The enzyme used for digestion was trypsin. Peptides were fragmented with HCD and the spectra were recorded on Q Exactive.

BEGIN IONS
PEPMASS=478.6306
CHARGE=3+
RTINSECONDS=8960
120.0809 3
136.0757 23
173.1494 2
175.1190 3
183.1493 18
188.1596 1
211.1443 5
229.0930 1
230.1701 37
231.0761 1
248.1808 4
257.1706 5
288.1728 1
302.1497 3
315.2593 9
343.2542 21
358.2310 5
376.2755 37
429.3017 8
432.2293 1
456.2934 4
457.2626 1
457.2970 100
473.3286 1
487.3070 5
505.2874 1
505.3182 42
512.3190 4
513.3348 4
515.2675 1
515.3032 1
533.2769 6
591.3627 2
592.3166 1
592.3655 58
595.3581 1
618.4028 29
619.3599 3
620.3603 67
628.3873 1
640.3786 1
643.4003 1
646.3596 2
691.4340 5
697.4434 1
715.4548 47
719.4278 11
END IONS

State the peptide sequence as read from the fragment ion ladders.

The precursor ion at m/z 478.6306 carries charge 3+, so its neutral mass is 1432.870 Da.

With water plus a proton (19.018) as the starting point, the y ladder from the C-terminus reads:
y1 376.2755: +357.2577 = K(+229.16)
y2 505.3182: +129.0427 = E
y3 618.4028: +113.0846 = L/I
y4 715.4548: +97.0520 = P
Whole peptide (MH+) minus the last y ion: 718.42 = a stretch of undetermined residues

b series, read from the N-terminus, beginning at a proton (1.007):
b1 343.2542: +342.2469 = L/I with the terminal +229.16
b2 457.2970: +114.0428 = N
b3 620.3603: +163.0633 = Y
b4 719.4278: +99.0675 = V

Peptide match [TMT6plex]-LNYVPLEK[TMT6plex]; calc. mass 1432.870 Da. The masses do not tell L from I, so that choice is not read from the ladders.

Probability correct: 99%
Ion assignments: 136.08 [Y immonium]; 183.15 [int PL-28]; 211.14 [int PL]; 230.17 [whole tag]; 315.26 [a1]; 343.25 [b1]; 358.23 [y4^2]; 376.28 [y1]; 429.30 [a2]; 457.30 [b2]; 487.31 [y2-18]; 505.32 [y2]; 592.37 [a3]; 618.40 [y3]; 620.36 [b3]; 691.43 [a4]; 697.44 [y4-18]; 715.45 [y4]; 719.43 [b4]